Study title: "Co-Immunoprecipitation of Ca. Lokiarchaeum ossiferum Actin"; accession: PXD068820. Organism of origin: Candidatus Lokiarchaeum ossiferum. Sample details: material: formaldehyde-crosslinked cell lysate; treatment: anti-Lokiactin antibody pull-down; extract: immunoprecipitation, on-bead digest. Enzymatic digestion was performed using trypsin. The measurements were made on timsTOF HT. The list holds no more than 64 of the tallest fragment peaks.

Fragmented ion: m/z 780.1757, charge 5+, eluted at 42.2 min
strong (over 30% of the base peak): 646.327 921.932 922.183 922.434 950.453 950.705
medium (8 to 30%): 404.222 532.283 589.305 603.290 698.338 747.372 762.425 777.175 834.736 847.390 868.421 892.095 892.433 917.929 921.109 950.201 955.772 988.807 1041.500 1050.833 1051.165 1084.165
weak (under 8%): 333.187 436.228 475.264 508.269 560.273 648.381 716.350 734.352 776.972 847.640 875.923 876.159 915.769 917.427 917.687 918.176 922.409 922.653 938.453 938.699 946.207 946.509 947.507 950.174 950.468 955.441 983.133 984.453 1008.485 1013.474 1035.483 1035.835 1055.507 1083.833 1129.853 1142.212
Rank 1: VLGQLHGGPSSCSATGTNRSDQYGRVFTSWTGGGAAASR (fairly confident, 90%)
Molecular formula: C163H254N54O56S
Calculated monoisotopic mass: 3895.8408 Da
Cleavages seen: 17 of 38
Taxon: Achromobacter lyticus
Stretches of unproven order: V1-H6, P9-S10, G16-D21, Q22-S29, A37-R39
Assignments:
y(3)	333.187
y(4)	404.222
int(GQLH)	436.228
y(5)	475.264
b(11)-H2O++	508.269
y(6)	532.283
y(7)	589.305
b(13)-H2O++	603.290
y(8)	646.327
b(6)	648.381
b(15)++	698.338
y(9)	747.372
b(8)	762.425
y(24)+++	834.736
y(25)+++	868.421
y(26)+++	892.095
y(26)+++ 13C	892.433
y(27)+++	921.109
b(10)	946.509
b(10) 13C	947.507
y(28)+++	955.441
y(28)+++ 13C	955.772
y(29)+++	984.453
b(29)+++	988.807
b(21)++	1013.474
b(30)+++	1050.833
b(30)+++ 13C	1051.165
y(33)+++	1083.833
y(33)+++ 13C	1084.165